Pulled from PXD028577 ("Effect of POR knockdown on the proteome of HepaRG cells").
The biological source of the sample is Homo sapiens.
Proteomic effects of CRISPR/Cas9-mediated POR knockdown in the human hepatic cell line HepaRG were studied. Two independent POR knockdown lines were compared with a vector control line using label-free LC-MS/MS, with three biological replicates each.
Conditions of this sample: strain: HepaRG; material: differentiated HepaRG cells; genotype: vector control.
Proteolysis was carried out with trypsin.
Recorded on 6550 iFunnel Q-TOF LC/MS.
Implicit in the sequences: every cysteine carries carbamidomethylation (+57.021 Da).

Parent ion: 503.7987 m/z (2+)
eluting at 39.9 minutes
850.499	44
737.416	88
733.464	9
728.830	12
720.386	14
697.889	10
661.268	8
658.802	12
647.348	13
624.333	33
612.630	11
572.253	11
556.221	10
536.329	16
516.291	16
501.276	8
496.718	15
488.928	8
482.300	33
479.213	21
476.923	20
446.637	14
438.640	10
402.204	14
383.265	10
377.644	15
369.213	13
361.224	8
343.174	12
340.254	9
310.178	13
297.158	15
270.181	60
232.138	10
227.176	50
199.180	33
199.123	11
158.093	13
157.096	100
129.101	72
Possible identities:
1. (carb)-LIINSLYK [85%]
2. none of these [15%]
Explained intensity: 59%; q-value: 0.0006; Source protein: Endoplasmin (HSP90B1, P14625); Protein positions: 88-95; Order taken from the database: N4-L6, Y7-K8
Ion assignments:
b(1)	157.096
y(6)	737.416
a(1)	129.101
b(2)	270.181
internal II	227.176
y(7)	850.499
y(5)	624.333
internal II-CO	199.180
y(6)-NH3	720.386
y(6)++	369.213
y(2)	310.178
b(3)	383.265